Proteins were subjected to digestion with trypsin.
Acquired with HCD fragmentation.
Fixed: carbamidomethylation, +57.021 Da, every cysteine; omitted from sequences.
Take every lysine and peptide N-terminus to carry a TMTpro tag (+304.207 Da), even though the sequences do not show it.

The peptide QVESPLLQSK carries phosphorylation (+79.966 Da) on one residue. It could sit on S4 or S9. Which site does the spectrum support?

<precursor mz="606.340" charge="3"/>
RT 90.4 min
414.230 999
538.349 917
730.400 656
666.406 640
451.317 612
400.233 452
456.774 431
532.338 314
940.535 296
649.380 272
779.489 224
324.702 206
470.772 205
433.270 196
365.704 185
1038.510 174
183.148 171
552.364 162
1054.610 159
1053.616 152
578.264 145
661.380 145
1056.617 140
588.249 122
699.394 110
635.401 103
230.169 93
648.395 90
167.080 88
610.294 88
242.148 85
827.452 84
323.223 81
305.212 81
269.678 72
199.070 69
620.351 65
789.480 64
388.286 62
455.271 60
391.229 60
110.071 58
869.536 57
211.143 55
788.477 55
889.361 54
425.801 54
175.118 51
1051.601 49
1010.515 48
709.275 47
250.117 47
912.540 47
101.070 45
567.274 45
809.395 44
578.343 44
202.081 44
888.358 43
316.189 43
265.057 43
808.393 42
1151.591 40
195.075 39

The ion evidence from y(2) at 538.349, y(3) at 666.406 and y(4) at 779.489 matches a modified S4 and not a modification on S9. The modification resides on S4; written in full, QVES[Phospho]PLLQSK.

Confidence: secure
Fragment annotation:
451.317 y(1) +K
538.349 y(2) +S
269.678 y(2)++
666.406 y(3) +Q
779.489 y(4) +L
433.270 b(1) +Q
532.338 b(2) +V
661.380 b(3) +E
1038.510 b(6) +S[Phospho]PL
1151.591 b(7) +L
648.395 y(3)-H2O
649.380 y(3)-NH3
324.702 y(3)-H2O++
730.400 b(4)-H3PO4
827.452 b(5)-H3PO4
940.535 b(6)-H3PO4
1053.616 b(7)-H3PO4
1010.515 a(6)
183.148 internal-PL-CO
211.143 internal-PL
242.148 internal-LQ
265.057 internal-S[Phospho]P
101.070 imm. Q
305.212 whole tag
1054.610 b(7)-H3PO4 iso1